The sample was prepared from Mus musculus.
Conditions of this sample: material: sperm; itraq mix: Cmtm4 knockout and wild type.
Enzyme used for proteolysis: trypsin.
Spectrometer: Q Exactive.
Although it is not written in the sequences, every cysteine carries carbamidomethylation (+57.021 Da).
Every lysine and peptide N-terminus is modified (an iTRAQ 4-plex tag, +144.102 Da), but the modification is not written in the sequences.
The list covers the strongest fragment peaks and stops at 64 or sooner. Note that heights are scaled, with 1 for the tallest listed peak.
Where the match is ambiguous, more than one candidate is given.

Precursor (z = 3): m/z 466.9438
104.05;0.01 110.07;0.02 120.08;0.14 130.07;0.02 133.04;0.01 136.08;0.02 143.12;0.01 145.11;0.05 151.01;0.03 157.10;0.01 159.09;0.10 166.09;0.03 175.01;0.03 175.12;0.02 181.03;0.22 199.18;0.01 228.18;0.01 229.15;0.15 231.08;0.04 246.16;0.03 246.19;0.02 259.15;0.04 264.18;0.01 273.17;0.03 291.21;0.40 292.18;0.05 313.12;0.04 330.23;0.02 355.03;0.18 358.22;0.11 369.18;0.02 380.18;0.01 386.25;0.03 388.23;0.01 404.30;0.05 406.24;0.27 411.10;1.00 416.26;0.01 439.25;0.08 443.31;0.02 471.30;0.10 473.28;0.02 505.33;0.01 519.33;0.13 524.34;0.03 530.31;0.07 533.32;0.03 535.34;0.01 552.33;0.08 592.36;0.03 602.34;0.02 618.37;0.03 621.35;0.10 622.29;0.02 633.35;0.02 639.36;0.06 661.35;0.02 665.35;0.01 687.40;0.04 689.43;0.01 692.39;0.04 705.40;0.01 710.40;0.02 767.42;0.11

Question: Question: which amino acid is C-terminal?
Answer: K (lysine).

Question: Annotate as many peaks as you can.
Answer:
ion	m/z
Imm-F	120.08
tag ion	145.11
a1	264.18
y1	291.21
b1	292.18
y2-18	388.23
y2	406.24
b2	439.25
y3	519.33
a3	524.34
b3	552.33
b4-18	621.35
b4	639.36
y5	689.43
b5-18	692.39
b5	710.40
b6	767.42

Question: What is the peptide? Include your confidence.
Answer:
#1 FFLSAGLIDK (confidence 99%)

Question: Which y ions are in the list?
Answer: y1, y2, y3 and y5.